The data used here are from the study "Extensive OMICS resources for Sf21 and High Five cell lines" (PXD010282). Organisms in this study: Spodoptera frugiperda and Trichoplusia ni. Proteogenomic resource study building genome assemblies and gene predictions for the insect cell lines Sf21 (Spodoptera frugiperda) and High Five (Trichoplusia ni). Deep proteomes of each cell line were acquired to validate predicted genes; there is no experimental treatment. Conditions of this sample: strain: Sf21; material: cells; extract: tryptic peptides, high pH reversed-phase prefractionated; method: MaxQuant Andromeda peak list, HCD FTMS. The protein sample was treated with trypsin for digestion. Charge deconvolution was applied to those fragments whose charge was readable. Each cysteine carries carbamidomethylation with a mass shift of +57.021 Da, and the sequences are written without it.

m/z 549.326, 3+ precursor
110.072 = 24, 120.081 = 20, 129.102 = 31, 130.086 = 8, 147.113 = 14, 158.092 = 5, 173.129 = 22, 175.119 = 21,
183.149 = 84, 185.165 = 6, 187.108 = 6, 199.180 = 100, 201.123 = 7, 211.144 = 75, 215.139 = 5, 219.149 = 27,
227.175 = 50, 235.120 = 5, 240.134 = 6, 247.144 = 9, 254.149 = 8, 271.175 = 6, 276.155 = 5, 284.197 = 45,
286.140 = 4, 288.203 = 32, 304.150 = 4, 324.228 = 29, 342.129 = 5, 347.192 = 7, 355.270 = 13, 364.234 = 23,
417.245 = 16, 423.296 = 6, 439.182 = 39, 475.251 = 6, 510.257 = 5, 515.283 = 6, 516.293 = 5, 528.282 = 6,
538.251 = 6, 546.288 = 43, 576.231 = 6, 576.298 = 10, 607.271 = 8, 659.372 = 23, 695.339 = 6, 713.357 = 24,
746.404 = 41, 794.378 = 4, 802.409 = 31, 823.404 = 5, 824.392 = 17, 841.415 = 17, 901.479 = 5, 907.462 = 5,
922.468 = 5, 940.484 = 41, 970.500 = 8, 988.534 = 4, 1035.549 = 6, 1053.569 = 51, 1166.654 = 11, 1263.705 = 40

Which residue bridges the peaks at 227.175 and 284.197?
Here the gap is 57.022, a match for glycine (G) with its residue mass of 57.021.

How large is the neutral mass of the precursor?
Applying (m/z − 1.00728) × 3 yields 1644.956 Da.

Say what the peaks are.
imm(H) (110.072); y1-18 (129.102); y1-17 (130.086); y1 (147.113); PI-28 internal (183.149); a2 (199.180); PI internal (211.144); b2 (227.175); GVP internal (254.149); y2 (276.155); b3 (284.197); PII internal (324.228); y3 (347.192); VPII internal (423.296); y4 (475.251); y5 (576.298); y6 (713.357); y7-18 (823.404); y7-17 (824.392); y7 (841.415); y8-18 (922.468); y8 (940.484); y9-18 (1035.549); y9 (1053.569); y10 (1166.654); y11 (1263.705)

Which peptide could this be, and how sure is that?
LLGVPIIVQHTQAEK (prob. 99%)

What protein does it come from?
RNA-binding protein 39 (LOC126910824, A0A2H1WHL4, Spodoptera frugiperda), residues 287 to 301 (other genes whose proteins hold it: 2).

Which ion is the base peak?
Identity of m/z 199.180: a2 - the first 2 residues (LL), charge 1+, minus CO.

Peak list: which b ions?
b2 and b3.

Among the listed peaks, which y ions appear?
y1, y2, y3, y4, y5, y6, y7, y8, y9, y10 and y11.